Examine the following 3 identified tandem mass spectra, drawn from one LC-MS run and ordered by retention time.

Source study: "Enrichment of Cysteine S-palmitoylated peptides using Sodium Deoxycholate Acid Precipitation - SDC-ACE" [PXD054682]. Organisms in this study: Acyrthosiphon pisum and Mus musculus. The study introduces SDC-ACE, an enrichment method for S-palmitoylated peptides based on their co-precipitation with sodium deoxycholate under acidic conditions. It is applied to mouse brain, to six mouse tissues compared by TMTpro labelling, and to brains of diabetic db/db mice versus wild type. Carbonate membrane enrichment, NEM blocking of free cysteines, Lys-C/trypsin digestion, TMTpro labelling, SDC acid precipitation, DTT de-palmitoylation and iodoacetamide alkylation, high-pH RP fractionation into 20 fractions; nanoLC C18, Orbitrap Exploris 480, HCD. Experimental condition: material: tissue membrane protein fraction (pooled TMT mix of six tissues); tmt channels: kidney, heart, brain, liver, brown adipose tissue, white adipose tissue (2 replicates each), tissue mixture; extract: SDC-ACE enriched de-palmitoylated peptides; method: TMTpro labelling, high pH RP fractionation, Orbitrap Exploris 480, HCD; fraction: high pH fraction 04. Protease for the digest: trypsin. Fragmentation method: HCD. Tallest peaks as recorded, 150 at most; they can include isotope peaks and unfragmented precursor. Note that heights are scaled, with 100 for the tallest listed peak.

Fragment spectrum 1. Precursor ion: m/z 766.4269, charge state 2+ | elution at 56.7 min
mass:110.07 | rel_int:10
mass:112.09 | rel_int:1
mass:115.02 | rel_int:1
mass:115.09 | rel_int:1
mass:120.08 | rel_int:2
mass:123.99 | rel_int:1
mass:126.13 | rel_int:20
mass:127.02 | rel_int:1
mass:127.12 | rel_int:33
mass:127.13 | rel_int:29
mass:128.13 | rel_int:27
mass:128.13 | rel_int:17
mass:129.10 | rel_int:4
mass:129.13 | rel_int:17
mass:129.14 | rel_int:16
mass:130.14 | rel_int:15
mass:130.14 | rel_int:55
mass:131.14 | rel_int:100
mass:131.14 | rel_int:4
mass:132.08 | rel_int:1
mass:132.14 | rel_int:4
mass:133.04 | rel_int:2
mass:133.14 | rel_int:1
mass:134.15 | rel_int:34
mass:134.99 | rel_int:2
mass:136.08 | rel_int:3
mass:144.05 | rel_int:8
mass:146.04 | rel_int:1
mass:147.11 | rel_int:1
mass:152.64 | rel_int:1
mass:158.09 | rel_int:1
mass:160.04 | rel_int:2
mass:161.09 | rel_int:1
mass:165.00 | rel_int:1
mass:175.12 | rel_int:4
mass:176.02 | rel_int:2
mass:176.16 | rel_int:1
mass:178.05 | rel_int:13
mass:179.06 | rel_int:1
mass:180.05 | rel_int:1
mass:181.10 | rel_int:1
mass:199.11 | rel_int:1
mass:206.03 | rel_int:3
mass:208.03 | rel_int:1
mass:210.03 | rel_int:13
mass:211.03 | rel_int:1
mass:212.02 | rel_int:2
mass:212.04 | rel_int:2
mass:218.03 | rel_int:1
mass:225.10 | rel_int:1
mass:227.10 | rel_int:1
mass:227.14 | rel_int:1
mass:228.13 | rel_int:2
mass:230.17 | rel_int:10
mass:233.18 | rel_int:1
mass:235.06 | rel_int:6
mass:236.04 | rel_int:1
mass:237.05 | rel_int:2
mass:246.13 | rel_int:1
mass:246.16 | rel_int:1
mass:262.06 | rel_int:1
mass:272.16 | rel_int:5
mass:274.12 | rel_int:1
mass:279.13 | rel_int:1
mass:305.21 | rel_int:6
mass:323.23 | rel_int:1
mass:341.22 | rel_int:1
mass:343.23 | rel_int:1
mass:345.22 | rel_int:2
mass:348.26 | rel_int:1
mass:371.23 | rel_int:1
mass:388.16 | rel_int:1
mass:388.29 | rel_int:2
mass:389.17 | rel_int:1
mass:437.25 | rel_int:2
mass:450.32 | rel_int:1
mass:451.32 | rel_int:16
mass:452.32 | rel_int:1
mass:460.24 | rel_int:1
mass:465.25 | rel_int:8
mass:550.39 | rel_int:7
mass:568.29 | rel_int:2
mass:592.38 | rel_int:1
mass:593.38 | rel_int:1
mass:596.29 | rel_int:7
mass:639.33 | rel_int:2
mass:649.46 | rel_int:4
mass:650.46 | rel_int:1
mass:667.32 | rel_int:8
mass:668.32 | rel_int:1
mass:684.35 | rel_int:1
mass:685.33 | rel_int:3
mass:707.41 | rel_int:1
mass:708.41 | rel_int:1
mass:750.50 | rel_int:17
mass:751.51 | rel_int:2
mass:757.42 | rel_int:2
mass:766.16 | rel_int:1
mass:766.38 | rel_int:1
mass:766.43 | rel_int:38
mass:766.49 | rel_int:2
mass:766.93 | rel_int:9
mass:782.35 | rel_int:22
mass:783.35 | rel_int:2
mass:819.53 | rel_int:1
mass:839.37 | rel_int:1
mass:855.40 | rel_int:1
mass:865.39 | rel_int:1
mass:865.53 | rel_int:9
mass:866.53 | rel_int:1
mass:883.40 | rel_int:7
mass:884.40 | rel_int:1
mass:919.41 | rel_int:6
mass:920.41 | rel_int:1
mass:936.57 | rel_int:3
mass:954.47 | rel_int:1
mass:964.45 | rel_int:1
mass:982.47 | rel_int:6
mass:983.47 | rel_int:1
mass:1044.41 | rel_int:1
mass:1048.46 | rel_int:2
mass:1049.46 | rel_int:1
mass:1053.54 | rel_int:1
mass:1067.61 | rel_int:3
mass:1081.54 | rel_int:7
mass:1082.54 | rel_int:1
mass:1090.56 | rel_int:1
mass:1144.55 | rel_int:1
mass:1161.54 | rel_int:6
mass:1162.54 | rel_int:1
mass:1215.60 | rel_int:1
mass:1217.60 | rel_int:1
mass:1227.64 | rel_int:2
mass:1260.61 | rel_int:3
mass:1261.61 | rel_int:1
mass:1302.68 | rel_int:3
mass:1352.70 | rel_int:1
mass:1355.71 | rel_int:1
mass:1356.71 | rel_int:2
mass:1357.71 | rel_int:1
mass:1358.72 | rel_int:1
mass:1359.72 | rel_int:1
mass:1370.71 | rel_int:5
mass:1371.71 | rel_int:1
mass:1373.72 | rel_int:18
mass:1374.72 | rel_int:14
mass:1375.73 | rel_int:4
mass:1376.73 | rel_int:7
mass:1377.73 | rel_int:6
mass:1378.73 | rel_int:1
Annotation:
451.32: y1 +K(tmtpro)
550.39: y2 +V
649.46: y3 +V
750.50: y4 +T
865.53: y5 +D
936.57: y6 +A
1067.61: y7 +M
465.25: b1 +(tmtpro)-C(cam)
596.29: b2 +M
667.32: b3 +A
782.35: b4 +D
883.40: b5 +T
982.47: b6 +V
1081.54: b7 +V
865.39: b5-H2O
964.45: b6-H2O
437.25: a1
568.29: a2
639.33: a3
855.40: a5
954.47: a6
1053.54: a7
757.42: prec-H2O++
766.43: prec++
133.04: C(cam) immonium
305.21: tag ion
126.13: reporter ion
127.12: reporter ion
127.13: reporter ion
128.13: reporter ion
128.13: reporter ion
129.13: reporter ion
129.14: reporter ion
130.14: reporter ion
130.14: reporter ion
131.14: reporter ion
131.14: reporter ion
132.14: reporter ion
133.14: reporter ion
134.15: reporter ion
452.32: y1 M+1
650.46: y3 M+1
668.32: b3 M+1
751.51: y4 M+1
766.93: prec++ M+1
783.35: b4 M+1
866.53: y5 M+1
884.40: b5 M+1
983.47: b6 M+1
1082.54: b7 M+1
Match: (tmtpro)-C(cam)MADTVVK(tmtpro)
Probability correct: 0.99

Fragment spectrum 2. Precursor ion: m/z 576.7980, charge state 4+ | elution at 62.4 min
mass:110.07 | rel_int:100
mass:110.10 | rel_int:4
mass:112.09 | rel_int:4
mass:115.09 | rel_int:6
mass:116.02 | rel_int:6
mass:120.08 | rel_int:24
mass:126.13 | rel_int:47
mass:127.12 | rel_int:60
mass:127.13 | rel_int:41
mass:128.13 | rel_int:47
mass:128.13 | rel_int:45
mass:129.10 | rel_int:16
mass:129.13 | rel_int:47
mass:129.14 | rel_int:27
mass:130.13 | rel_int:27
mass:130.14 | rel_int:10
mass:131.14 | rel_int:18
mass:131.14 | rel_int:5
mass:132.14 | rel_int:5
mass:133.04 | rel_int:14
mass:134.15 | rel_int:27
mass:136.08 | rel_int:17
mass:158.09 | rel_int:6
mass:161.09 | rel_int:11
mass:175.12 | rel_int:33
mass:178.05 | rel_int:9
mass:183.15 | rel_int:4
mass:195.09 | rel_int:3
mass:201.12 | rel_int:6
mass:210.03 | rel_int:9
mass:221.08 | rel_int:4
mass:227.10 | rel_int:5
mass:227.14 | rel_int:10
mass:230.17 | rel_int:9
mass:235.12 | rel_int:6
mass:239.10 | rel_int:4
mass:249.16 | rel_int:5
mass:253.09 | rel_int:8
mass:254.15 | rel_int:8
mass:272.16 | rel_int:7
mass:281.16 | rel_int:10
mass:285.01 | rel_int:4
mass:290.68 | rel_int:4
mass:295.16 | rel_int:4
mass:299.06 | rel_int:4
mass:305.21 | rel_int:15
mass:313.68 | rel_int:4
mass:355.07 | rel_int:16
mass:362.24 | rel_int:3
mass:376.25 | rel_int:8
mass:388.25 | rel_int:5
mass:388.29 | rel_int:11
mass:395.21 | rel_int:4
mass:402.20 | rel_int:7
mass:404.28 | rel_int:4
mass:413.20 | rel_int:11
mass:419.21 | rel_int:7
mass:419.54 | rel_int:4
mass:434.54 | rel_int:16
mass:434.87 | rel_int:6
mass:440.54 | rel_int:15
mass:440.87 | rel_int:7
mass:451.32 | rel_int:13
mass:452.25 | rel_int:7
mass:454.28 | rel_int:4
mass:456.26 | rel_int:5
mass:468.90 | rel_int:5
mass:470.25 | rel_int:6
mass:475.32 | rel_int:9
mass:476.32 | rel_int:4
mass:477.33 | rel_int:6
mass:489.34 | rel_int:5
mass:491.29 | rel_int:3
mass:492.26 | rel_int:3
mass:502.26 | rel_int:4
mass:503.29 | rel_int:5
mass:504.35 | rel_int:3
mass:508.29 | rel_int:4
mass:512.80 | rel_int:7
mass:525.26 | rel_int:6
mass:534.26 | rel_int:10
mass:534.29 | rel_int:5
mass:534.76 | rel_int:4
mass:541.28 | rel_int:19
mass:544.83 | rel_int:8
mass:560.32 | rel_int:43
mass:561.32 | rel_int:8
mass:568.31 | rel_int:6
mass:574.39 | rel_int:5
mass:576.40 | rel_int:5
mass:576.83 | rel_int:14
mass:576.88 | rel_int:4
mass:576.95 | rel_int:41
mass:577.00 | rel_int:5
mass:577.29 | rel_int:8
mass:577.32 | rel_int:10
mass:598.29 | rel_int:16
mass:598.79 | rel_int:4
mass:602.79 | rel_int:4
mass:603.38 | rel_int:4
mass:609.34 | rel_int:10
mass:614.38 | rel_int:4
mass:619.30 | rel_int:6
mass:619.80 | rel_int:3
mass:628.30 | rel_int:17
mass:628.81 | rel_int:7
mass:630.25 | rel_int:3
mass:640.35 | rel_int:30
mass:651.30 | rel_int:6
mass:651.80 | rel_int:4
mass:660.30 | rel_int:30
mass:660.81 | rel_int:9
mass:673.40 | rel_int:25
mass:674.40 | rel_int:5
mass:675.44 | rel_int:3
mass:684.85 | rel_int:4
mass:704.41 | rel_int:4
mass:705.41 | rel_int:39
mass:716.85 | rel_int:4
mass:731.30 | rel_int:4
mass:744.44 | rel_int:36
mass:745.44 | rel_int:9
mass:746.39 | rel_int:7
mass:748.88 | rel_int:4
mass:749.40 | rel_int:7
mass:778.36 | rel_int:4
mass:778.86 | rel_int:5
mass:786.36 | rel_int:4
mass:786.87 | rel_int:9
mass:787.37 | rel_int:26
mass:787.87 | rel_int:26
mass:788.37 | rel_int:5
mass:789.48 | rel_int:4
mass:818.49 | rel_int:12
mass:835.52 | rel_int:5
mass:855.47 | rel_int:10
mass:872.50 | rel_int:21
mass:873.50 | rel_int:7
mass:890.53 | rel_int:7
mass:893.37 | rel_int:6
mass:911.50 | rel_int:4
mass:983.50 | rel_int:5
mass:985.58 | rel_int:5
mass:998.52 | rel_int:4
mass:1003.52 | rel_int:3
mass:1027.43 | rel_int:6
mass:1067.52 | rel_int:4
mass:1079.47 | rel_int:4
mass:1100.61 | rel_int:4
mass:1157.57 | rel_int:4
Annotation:
175.12: y1 +R
503.29: y4 +TQV
560.32: y5 +G
673.40: y6 +L
744.44: y7 +A
872.50: y8 +Q
985.58: y9 +I
1100.61: y10 +D
452.25: b1 +(tmtpro)-M(ox)
295.16: b2++ +H
1067.52: b6
534.26: b6++
602.79: b7++ +H
402.20: b7+++
660.30: b8++ +D
440.54: b8+++
716.85: b9++ +I
158.09: y1-NH3
855.47: y8-NH3
748.88: y13-NH3++
1003.52: b6-CH4SO
525.26: b6-H2O++
651.30: b8-H2O++
254.15: int LGT-H2O
272.16: int LGT
110.07: H immonium
112.09: R-NH3 immonium
120.08: F immonium
305.21: tag ion
126.13: reporter ion
127.12: reporter ion
127.13: reporter ion
128.13: reporter ion
128.13: reporter ion
129.13: reporter ion
129.14: reporter ion
130.13: reporter ion
130.14: reporter ion
131.14: reporter ion
131.14: reporter ion
132.14: reporter ion
134.15: reporter ion
440.87: b8+++ M+1
534.76: b6++ M+1
561.32: y5 M+1
651.80: b8-H2O++ M+1
660.81: b8++ M+1
674.40: y6 M+1
745.44: y7 M+1
873.50: y8 M+1
Match: (tmtpro)-M(ox)HTTFEHDIQALGTQVR
Probability correct: 0.99

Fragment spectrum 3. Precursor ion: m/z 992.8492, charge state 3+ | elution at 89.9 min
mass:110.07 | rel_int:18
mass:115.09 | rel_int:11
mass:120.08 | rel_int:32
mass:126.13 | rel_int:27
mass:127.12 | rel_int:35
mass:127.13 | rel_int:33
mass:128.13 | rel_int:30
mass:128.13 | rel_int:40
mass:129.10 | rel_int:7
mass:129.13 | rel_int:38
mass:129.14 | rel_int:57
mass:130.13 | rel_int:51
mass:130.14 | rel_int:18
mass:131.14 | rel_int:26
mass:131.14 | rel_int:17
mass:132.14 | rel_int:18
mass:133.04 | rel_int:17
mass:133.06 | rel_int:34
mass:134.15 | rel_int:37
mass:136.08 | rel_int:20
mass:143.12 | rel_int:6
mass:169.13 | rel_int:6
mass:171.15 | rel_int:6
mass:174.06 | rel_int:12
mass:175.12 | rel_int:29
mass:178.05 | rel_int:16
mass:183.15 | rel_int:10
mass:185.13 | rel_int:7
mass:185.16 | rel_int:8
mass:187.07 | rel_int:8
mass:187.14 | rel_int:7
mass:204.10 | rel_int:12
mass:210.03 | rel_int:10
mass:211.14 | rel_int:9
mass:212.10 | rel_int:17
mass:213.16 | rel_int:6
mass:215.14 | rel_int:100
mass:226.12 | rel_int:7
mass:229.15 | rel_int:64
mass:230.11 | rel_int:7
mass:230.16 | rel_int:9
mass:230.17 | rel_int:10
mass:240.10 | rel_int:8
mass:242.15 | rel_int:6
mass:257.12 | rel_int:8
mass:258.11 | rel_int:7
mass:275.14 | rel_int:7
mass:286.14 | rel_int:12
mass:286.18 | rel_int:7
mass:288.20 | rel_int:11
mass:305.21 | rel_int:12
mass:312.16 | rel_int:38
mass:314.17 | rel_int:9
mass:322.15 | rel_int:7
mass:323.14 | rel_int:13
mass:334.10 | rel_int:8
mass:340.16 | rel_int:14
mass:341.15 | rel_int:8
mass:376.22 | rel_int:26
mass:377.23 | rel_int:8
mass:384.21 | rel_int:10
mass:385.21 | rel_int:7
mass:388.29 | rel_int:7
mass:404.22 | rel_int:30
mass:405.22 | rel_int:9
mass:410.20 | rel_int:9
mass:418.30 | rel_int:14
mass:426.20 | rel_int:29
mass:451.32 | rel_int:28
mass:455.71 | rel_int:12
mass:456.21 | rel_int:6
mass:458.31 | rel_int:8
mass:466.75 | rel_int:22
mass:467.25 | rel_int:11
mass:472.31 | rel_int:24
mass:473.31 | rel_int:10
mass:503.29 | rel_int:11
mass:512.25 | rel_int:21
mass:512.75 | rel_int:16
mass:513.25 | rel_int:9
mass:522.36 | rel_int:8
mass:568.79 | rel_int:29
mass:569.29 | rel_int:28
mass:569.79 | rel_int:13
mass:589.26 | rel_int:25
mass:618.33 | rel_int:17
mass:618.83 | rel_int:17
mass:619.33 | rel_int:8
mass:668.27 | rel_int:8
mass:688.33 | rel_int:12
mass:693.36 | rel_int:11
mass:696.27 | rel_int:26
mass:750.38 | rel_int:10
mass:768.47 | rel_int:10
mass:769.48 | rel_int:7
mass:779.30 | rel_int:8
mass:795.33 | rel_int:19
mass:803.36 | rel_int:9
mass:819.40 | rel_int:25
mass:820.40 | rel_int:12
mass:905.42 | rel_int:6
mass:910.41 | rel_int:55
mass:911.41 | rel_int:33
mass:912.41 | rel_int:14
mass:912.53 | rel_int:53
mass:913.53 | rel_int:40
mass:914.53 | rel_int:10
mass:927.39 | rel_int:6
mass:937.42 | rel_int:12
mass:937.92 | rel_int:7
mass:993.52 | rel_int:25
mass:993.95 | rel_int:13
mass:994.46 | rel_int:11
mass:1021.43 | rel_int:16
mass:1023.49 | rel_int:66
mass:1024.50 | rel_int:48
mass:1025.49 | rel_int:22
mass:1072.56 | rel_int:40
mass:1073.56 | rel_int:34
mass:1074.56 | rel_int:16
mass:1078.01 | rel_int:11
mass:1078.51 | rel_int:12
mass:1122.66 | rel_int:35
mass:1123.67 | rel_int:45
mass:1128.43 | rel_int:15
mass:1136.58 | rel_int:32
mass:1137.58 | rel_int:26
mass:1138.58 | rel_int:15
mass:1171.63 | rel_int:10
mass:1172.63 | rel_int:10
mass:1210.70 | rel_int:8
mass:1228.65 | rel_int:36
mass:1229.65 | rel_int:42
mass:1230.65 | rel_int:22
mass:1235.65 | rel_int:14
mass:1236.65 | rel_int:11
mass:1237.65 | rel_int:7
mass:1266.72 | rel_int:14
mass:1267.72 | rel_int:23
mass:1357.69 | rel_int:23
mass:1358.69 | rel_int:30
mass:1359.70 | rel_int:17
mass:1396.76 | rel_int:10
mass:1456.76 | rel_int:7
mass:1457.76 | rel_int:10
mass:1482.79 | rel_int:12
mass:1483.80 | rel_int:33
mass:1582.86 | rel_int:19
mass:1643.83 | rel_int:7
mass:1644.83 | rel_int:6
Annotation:
175.12: y1 +R
288.20: y2 +L
458.31: y4 +AV
912.53: y8
1072.56: y9 +C(cam)
1171.63: y10 +V
1228.65: y11 +G
1357.69: y12 +E
1456.76: y13 +V
418.30: b1 +(tmtpro)-I
693.36: b3 +C(cam)D
750.38: b4 +G
910.41: b5 +C(cam)
1023.49: b6 +I
1136.58: b7 +I
1235.65: b8 +V
286.14: int VDA
314.17: int VVD
385.21: int VVDA
133.04: C(cam) immonium
305.21: tag ion
126.13: reporter ion
127.12: reporter ion
127.13: reporter ion
128.13: reporter ion
128.13: reporter ion
129.13: reporter ion
129.14: reporter ion
130.13: reporter ion
130.14: reporter ion
131.14: reporter ion
131.14: reporter ion
132.14: reporter ion
134.15: reporter ion
911.41: b5 M+1
912.41: b5 M+2
913.53: y8 M+1
914.53: y8 M+2
1024.50: b6 M+1
1025.49: b6 M+2
1073.56: y9 M+1
1074.56: y9 M+2
1137.58: b7 M+1
1138.58: b7 M+2
1172.63: y10 M+1
1229.65: y11 M+1
1230.65: y11 M+2
1236.65: b8 M+1
1237.65: b8 M+2
1358.69: y12 M+1
1359.70: y12 M+2
1457.76: y13 M+1
Match: (tmtpro)-IC(cam)DGC(cam)IIVVDAVEGVC(cam)PQTQAVLR
Probability correct: 0.99